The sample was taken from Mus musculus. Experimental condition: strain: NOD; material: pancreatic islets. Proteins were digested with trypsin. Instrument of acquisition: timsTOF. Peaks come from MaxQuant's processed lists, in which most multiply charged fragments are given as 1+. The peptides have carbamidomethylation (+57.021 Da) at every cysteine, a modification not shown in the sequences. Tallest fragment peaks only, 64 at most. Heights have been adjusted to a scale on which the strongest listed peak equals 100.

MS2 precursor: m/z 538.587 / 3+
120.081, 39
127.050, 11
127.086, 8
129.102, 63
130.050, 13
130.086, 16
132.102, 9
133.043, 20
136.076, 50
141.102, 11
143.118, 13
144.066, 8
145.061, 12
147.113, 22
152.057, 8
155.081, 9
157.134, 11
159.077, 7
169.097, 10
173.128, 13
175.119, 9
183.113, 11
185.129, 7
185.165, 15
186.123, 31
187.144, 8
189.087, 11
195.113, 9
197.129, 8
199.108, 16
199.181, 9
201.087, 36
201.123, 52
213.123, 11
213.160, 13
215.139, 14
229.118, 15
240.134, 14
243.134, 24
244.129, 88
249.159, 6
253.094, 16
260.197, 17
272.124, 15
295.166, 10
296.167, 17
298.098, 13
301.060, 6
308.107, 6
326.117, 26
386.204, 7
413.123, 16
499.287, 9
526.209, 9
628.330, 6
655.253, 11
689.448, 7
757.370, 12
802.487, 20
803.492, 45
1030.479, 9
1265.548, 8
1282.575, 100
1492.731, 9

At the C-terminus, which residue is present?
A, that is, alanine.

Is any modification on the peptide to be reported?
Nope.

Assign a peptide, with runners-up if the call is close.
KQELEEICHDLEA [0.99]

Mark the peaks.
[(120.081, "b2-H2O²⁺"), (133.043, "immonium C(cam)"), (201.087, "y2-H2O"), (240.134, "b2-NH3"), (386.204, "b3"), (413.123, "int CHD"), (499.287, "b4"), (526.209, "int ICHD"), (628.330, "b5"), (757.370, "b6"), (1030.479, "b8"), (1265.548, "b10-NH3"), (1282.575, "b10")]

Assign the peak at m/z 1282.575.
Ion: b10. m/z: 1282.575. Corresponds to the first 10 residues (KQELEEICHD), charge 1+.